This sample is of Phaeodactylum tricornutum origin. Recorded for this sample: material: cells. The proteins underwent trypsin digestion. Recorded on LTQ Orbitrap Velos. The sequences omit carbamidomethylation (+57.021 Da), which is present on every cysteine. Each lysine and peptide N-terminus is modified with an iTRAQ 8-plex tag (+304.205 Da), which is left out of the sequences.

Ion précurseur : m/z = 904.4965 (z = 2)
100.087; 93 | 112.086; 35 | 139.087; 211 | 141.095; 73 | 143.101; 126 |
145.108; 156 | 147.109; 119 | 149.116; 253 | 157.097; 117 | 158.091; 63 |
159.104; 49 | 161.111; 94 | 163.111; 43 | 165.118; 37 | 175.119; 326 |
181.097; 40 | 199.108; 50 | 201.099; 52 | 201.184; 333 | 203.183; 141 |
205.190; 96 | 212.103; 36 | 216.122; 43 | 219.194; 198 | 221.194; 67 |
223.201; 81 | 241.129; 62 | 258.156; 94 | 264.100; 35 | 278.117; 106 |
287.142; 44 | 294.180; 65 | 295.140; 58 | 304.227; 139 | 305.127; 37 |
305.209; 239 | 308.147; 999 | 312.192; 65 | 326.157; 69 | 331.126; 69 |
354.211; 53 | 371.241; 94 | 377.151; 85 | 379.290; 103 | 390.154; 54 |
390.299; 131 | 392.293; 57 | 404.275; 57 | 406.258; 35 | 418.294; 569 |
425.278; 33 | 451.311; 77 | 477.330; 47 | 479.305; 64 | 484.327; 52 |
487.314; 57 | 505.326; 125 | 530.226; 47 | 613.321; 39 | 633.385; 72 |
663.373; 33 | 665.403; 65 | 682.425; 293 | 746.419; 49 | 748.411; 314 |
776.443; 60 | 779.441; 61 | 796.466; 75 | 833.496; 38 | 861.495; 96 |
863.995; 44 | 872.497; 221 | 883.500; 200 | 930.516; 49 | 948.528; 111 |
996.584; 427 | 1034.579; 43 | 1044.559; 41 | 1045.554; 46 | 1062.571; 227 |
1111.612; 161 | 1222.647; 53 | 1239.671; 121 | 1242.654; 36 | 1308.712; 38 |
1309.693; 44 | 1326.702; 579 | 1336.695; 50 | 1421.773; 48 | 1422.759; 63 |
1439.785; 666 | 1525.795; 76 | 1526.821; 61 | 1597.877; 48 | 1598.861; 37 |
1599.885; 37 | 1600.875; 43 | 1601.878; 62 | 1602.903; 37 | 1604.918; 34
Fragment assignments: 175.119: y1 +R, 746.419: y6, 418.294: b1 +L, 505.326: b2 +S, 633.385: b3 +Q, 748.411: b4 +D, 861.495: b5 +L, 948.528: b6 +S, 1062.571: b7 +N, 158.091: y1-NH3, 258.156: y2-CH4SO, 305.127: y2-NH3, 371.241: y3-CH4SO, 682.425: y6-CH4SO, 796.466: y7-CH4SO, 883.500: y8-CH4SO, 996.584: y9-CH4SO, 1111.612: y10-CH4SO, 1239.671: y11-CH4SO, 1326.702: y12-CH4SO, 487.314: b2-H2O, 930.516: b6-H2O, 1044.559: b7-H2O, 1242.654: b9-H2O, 390.299: a1, 477.330: a2, 833.496: a5, 1034.579: a7, 872.497: parent-CH4SO^2, 294.180: internal PTI-H2O, 312.192: internal PTI, 331.126: internal SQD, 112.086: imm(R-NH3), 305.209: whole tag, 1045.554: b7-H2O 13C
Peptide call: LSQDLSNPTIIM[Oxidation]R (0.99)
Explained intensity: 45%
Bonds covered: 8 of 12
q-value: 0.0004
Taxon: Phaeodactylum tricornutum
Measured neutral mass: 1806.978 Da
Residues the ladder does not order: P8-M12